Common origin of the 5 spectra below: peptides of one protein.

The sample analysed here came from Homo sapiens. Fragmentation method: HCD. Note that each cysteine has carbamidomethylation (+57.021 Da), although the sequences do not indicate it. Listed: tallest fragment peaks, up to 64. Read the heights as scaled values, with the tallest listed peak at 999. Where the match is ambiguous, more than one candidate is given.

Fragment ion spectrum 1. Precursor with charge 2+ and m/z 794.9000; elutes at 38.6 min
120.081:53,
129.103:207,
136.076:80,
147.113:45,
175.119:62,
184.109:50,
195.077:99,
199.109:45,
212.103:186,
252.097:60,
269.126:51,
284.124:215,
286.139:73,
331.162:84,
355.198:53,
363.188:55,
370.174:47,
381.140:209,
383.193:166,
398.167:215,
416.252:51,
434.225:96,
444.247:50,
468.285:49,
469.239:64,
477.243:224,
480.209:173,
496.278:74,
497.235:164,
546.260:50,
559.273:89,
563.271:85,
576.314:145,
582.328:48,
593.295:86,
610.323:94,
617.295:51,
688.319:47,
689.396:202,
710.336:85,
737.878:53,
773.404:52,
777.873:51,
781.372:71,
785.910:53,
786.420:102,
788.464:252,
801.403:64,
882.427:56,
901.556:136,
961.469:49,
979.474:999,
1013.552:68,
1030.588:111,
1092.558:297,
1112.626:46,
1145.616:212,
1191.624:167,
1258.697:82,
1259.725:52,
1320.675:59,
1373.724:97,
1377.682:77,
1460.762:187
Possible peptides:
1) NPGEVLPTAFEASEK (prob. 0.99)
Annotation: immonium F 120.081 | y1-H2O 129.103 | y1 147.113 | a2 184.109 | b2-NH3 195.077 | internal PT 199.109 | b2 212.103 | b3-NH3 252.097 | b3 269.126 | internal PGE 284.124 | internal GEV 286.139 | y3 363.188 | a4 370.174 | b4-NH3 381.140 | internal PGEV 383.193 | b4 398.167 | y4 434.225 | a5 469.239 | b5-NH3 480.209 | internal PGEVL 496.278 | b5 497.235 | internal PTAFE 546.260 | y5 563.271 | a6 582.328 | b6-NH3 593.295 | b6 610.323 | internal PTAFEA 617.295 | y6 710.336 | y14(2+) 737.878 | y7 781.372 | y8 882.427 | y9-H2O 961.469 | y9 979.474 | y10 1092.558 | y11 1191.624 | y12 1320.675 | y13 1377.682

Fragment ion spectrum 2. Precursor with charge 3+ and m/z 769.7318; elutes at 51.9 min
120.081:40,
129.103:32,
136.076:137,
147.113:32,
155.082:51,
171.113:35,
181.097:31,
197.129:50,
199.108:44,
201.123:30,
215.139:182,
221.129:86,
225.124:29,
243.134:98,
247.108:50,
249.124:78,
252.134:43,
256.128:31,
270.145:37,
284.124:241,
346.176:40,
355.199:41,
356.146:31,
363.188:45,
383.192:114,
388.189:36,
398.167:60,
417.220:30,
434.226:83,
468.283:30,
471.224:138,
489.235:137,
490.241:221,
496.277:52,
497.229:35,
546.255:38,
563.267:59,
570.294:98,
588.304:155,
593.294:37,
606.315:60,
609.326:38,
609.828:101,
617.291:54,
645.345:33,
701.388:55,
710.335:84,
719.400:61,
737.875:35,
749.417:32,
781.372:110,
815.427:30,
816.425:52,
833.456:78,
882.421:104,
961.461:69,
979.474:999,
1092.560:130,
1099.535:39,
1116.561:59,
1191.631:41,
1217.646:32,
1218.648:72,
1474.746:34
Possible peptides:
1) EIYTVLNPGEVLPTAFEASEK (prob. 0.99)
Annotation: immonium F 120.081 | y1-H2O 129.103 | immonium Y 136.076 | y1 147.113 | internal PG 155.082 | internal PT-CO 171.113 | internal PT-H2O 181.097 | internal PT 199.108 | internal TV 201.123 | a2 215.139 | b2-H2O 225.124 | b2 243.134 | internal PTA-H2O 252.134 | internal PTA 270.145 | internal PGE 284.124 | y3 363.188 | internal PGEV 383.192 | b3-H2O 388.189 | internal NPGE 398.167 | y4 434.226 | b4-H2O 489.235 | y9(2+) 490.241 | internal PGEVL 496.277 | internal PTAFE 546.255 | y5 563.267 | b5-H2O 588.304 | b5 606.315 | internal PTAFEA 617.291 | b6-H2O 701.388 | y6 710.335 | b6 719.400 | y14(2+) 737.875 | y7 781.372 | b7-H2O 815.427 | y8 882.421 | y9-H2O 961.461 | y9 979.474 | y10 1092.560 | b10-NH3 1099.535 | b10 1116.561 | y11 1191.631 | y14 1474.746

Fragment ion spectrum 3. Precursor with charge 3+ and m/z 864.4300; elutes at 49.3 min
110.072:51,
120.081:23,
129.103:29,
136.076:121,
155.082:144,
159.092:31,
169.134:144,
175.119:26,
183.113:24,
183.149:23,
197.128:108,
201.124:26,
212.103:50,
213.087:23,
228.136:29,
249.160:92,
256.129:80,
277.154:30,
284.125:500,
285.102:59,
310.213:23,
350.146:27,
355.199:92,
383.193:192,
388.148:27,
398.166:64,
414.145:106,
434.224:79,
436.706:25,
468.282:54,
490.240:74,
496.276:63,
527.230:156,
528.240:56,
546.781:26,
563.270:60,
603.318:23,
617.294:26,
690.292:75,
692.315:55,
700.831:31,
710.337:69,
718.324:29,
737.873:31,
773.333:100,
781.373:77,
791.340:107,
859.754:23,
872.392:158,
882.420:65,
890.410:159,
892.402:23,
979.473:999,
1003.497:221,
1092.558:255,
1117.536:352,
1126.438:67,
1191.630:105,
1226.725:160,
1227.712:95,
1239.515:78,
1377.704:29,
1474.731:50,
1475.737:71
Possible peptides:
1) M(+15.99)HEIYTVLNPGEVLPTAFEASEK (prob. 0.99)
Annotation: immonium H 110.072 | immonium F 120.081 | y1-H2O 129.103 | immonium Y 136.076 | internal PG 155.082 | internal TV-H2O 183.113 | internal TV 201.124 | internal NP 212.103 | internal LN 228.136 | internal IY-CO 249.160 | internal IY 277.154 | internal PGE 284.125 | b2 285.102 | internal VLP 310.213 | b3-CH4SO 350.146 | internal PGEV 383.193 | internal NPGE 398.166 | b3 414.145 | y4 434.224 | b7-H2O(2+) 436.706 | y9(2+) 490.240 | internal PGEVL 496.276 | b4 527.230 | y10(2+) 546.781 | y5 563.270 | internal PTAFEA 617.294 | b5 690.292 | b12(2+) 700.831 | y6 710.337 | y14(2+) 737.873 | b6-H2O 773.333 | y7 781.373 | b6 791.340 | b7-H2O 872.392 | y8 882.420 | b7 890.410 | y9 979.473 | b8 1003.497 | y10 1092.558 | b9 1117.536 | y11 1191.630 | y13 1377.704 | y14 1474.731 | y14 iso1 1475.737

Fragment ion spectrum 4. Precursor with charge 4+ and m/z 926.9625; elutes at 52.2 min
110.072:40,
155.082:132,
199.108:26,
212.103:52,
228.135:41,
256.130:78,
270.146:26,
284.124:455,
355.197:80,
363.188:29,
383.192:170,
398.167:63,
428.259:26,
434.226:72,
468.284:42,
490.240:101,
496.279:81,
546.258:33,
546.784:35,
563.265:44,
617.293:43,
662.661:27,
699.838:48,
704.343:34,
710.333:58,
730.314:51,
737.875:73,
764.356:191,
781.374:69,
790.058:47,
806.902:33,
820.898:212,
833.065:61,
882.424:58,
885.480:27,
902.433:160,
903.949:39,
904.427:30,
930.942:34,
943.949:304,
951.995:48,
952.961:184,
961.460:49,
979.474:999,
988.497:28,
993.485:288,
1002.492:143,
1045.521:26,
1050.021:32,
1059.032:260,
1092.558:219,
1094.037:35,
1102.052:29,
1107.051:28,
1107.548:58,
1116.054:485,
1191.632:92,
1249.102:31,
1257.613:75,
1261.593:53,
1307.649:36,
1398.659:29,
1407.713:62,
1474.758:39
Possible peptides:
1) GTIRPSSSVMNMHEIYTVLNPGEVLPTAFEASEK (prob. 0.99)
Annotation: immonium H 110.072 | internal PG 155.082 | internal PT 199.108 | internal NP 212.103 | internal LN 228.135 | internal PTA 270.146 | internal PGE 284.124 | y3 363.188 | internal PGEV 383.192 | internal NPGE 398.167 | b4 428.259 | y4 434.226 | y9(2+) 490.240 | internal PGEVL 496.279 | internal PTAFE 546.258 | y10(2+) 546.784 | y5 563.265 | internal PTAFEA 617.293 | b13(2+) 699.838 | y6 710.333 | y14(2+) 737.875 | b14(2+) 764.356 | y7 781.374 | b15(2+) 820.898 | y8 882.424 | b9 885.480 | b16(2+) 902.433 | b17-H2O(2+) 943.949 | b17(2+) 952.961 | y9-H2O 961.460 | y9 979.474 | b18-H2O(2+) 993.485 | b18(2+) 1002.492 | b19-H2O(2+) 1050.021 | b19(2+) 1059.032 | y10 1092.558 | b20-H2O(2+) 1107.051 | b20-NH3(2+) 1107.548 | b20(2+) 1116.054 | y11 1191.632 | b23-NH3(2+) 1249.102 | b23(2+) 1257.613 | b12 1261.593 | b13 1398.659 | y14 1474.758

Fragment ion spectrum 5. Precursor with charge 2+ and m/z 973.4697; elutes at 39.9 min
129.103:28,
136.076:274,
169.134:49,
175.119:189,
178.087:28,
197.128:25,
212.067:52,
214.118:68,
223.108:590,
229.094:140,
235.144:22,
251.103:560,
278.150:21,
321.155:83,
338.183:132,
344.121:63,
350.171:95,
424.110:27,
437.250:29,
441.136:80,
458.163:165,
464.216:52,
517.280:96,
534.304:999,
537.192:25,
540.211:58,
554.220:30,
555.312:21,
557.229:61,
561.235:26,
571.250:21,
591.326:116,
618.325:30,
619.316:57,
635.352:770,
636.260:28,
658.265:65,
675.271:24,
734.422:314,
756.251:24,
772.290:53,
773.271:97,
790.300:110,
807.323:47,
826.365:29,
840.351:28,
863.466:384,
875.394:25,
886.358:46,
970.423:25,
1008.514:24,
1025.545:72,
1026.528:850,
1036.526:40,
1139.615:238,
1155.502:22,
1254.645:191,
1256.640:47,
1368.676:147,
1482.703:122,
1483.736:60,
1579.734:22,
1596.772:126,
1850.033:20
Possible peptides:
1) SYVNNNDIYQ(+0.98)VTPVYR (prob. 0.99)
Annotation: immonium Y 136.076 | internal PV-CO 169.134 | y1 175.119 | internal PV 197.128 | internal VN 214.118 | a2 223.108 | internal NN 229.094 | b2 251.103 | y2-NH3 321.155 | y2 338.183 | internal NND 344.121 | b3 350.171 | y3 437.250 | internal NNND 458.163 | b4 464.216 | y4-NH3 517.280 | y4 534.304 | b5-NH3 561.235 | y5-NH3 618.325 | y10-NH3(2+) 619.316 | y5 635.352 | b6-NH3 675.271 | y6 734.422 | b7-NH3 790.300 | b7 807.323 | y7 863.466 | y8-H2O 1008.514 | y8 1026.528 | y9 1139.615 | y10 1254.645 | y11 1368.676 | y12 1482.703 | y13-NH3 1579.734 | y13 1596.772

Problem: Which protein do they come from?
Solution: Tubulointerstitial nephritis antigen-like (TINAGL1, Q9GZM7).

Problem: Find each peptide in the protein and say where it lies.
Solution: GTIRPSSSVMNMHEIYTVLNPGEVLPTAFEASEK (179-212), MHEIYTVLNPGEVLPTAFEASEK (190-212), EIYTVLNPGEVLPTAFEASEK (192-212), NPGEVLPTAFEASEK (198-212), SYVNNNDIYQVTPVYR (330-345).

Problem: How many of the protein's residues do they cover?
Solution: Of the 467 residues in the protein, the peptides cover 50, or 11%.